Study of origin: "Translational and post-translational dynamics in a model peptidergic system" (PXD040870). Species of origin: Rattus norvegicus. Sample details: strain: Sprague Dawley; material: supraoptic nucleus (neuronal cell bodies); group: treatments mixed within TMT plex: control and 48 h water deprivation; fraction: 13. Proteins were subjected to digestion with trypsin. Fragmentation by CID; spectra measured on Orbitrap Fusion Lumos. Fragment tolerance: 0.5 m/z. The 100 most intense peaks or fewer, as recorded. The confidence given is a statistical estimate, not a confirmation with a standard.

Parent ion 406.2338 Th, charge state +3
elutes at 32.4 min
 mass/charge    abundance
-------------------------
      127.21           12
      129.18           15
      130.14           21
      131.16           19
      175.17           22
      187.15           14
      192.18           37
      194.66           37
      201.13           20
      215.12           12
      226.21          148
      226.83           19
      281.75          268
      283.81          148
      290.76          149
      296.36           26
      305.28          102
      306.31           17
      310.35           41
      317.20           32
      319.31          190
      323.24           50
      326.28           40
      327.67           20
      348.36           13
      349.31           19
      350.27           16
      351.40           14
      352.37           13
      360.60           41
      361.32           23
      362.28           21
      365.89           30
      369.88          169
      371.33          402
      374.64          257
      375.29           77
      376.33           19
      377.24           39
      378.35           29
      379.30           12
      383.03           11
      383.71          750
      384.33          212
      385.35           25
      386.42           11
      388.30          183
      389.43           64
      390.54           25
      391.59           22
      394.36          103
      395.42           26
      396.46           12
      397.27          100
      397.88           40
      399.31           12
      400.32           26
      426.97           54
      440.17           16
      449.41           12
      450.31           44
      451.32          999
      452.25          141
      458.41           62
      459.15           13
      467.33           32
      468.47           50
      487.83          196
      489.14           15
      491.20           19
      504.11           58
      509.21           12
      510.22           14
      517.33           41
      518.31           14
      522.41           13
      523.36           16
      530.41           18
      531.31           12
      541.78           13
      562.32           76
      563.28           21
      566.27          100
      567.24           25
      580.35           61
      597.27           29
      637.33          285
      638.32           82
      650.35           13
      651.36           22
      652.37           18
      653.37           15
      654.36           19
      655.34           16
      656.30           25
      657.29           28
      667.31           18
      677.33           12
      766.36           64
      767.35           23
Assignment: (ac)-AAVQAPGEK(tmtpro)
Posterior probability: 0.80
Marked peaks: 226.21 -> y1(2+); 281.75 -> b6-H2O(2+); 290.76 -> b6(2+) or y2(2+); 319.31 -> b7(2+) or y3(2+); 374.64 -> b8-H2O(2+); 383.71 -> b8(2+); 394.36 -> y5-H2O(2+); 451.32 -> y1; 452.25 -> y1+i; 467.33 -> y6(2+); 637.33 -> y3 or b7; 766.36 -> b8; 767.35 -> b8+i